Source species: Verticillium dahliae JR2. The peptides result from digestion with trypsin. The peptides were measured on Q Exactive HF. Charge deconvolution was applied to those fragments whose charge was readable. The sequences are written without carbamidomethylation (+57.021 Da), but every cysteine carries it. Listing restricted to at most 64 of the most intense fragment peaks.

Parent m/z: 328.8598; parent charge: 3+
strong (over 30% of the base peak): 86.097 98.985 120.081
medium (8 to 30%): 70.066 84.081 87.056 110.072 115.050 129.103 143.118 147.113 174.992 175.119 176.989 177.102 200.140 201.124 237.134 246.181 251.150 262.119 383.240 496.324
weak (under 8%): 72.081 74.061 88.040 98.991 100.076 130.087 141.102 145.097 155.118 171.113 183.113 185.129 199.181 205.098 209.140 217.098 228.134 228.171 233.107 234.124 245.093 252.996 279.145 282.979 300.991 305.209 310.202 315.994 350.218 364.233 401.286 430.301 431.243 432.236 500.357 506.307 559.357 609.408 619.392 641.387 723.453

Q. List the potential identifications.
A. GGFNIIHVK
Estimated confidence: secure, 99%

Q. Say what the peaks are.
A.
147.113,y1
74.061,y1++
246.181,y2
383.240,y3
496.324,y4
609.408,y5
305.209,y5++
723.453,y6
115.050,b2
262.119,b3
129.103,y1-H2O
130.087,y1-NH3
228.171,y2-H2O
87.056,a2
234.124,a3
177.102,int. GF-CO
200.140,int. NI-CO
205.098,int. GF
209.140,int. HV-CO
228.134,int. NI
237.134,int. HV
251.150,int. IH
350.218,int. IHV
364.233,int. IIH
72.081,V immonium
84.081,K-NH3 immonium
86.097,L/I immonium
110.072,H immonium
120.081,F immonium

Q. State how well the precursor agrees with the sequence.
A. Error +2.4 ppm vs. calculated m/z 328.8590.

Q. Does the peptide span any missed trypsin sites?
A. Zero missed sites.